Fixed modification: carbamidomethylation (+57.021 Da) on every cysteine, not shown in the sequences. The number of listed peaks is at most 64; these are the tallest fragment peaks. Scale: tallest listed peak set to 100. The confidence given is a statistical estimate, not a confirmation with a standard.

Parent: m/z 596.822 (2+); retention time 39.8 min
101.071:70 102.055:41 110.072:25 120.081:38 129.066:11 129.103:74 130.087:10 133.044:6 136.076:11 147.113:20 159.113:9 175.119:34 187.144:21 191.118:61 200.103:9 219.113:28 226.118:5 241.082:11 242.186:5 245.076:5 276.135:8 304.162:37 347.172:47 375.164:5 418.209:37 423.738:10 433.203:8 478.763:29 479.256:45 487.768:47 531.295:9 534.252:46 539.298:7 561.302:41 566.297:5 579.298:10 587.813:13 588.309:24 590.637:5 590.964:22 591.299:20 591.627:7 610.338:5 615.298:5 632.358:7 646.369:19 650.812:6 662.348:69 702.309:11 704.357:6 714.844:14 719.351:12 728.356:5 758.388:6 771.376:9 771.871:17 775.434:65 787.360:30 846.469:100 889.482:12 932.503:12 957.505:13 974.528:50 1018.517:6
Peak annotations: 846.47 -> y7, 101.07 -> Imm-Q, 662.35 -> y5, 775.43 -> y6, 191.12 -> a2, 974.53 -> y8, 487.77 -> y8++, 347.17 -> b3, 534.25 -> y4, 479.26 -> y8-NH3++, 102.06 -> Imm-E, 561.30 -> y9++, 120.08 -> Imm-F, 304.16 -> y2, 418.21 -> b4, 175.12 -> y1, 478.76 -> y8-H2O++, 219.11 -> b2, 588.31 -> prec-NH3++, 957.51 -> y8-NH3, 587.81 -> prec-H2O++, 889.48 -> b8, 423.74 -> y7++, 531.30 -> b5, 200.10 -> internal QA, 276.14 -> internal FQ, 433.20 -> y3, 1018.52 -> b9, 242.19 -> internal LK
Sequence: AFQALKTEER
Probability: 0.99
Close rivals: none in contention
Modified residues: none
Explained intensity: 69%
Backbone bonds with an ion: 9 of 9
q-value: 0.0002

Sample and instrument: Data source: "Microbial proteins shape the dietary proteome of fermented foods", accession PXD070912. Experimental condition: material: tempeh; extract: SDS lysate, S-Trap tryptic peptides. Digestion enzyme: trypsin. Which instrument and fragmentation? Orbitrap Exploris 480 and HCD.